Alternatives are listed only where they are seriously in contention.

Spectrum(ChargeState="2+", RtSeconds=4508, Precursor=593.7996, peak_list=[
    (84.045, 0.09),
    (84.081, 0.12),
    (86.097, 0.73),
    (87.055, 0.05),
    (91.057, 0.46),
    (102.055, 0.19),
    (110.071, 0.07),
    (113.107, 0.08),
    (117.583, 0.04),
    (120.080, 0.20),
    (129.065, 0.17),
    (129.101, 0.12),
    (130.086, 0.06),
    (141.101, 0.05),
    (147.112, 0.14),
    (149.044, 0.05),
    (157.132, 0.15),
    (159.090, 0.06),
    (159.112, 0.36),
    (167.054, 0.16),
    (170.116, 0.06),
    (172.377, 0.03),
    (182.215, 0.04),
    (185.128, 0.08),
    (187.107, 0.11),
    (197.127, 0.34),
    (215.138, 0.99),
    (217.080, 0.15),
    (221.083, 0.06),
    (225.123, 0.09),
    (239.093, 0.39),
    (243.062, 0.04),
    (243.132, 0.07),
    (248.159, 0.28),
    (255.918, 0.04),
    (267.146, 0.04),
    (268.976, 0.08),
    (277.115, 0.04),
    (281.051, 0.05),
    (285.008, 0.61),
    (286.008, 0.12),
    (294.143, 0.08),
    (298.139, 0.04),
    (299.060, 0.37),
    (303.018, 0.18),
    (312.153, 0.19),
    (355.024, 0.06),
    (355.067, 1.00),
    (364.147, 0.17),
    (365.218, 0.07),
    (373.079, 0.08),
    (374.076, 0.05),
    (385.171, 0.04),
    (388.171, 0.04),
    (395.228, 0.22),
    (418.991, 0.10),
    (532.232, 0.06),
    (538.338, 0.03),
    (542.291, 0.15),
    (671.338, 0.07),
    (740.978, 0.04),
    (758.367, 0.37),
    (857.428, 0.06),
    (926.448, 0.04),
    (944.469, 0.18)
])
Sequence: EISVSEFFTK
Reliability: very strong
Next best: none close
Modified residues: none; Formula: C55H83N11O18; Calculated monoisotopic mass: 1185.5918 Da; Explained intensity: 42%; Cleavages seen: 8 of 9; Protein: Type 2 DNA topoisomerase 6 subunit B (top6B, A0A0K2GCK6); Organism: Nitrospira moscoviensis; Observed mass: 1185.585 Da; Residues the ladder does not order: E1-I2
Labelled peaks:
| m/z | ion |
|---|---|
| 84.045 | immonium E-18 |
| 84.081 | immonium K-17 |
| 86.097 | immonium L/I |
| 102.055 | a1 |
| 120.080 | immonium F |
| 129.101 | y1-18 |
| 130.086 | y1-17 |
| 147.112 | y1 |
| 215.138 | a2 |
| 225.123 | b2-18 |
| 243.132 | b2 |
| 248.159 | y2 |
| 312.153 | b3-18 |
| 364.147 | int(SEF) |
| 395.228 | y3 |
| 542.291 | y4 |
| 671.338 | y5 |
| 758.367 | y6 |
| 857.428 | y7 |
| 926.448 | y8-18 |
| 944.469 | y8 |

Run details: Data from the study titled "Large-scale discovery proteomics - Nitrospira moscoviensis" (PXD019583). This one is from Nitrospira moscoviensis. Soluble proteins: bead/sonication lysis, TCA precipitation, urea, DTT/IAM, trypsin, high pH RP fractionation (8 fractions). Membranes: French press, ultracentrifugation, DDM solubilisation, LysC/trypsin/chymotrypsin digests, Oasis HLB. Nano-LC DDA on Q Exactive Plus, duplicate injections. Recorded for this sample: run type: fraction series; strain: M-1; genome: NZ_CP011801.1; material: cells; medium: NOB mineral salts medium with nitrite; setting: membrane bioreactor, steady state; extract: soluble protein fraction, high pH reversed-phase fractionated; fraction: high pH fraction 5. Protein digestion was performed with trypsin.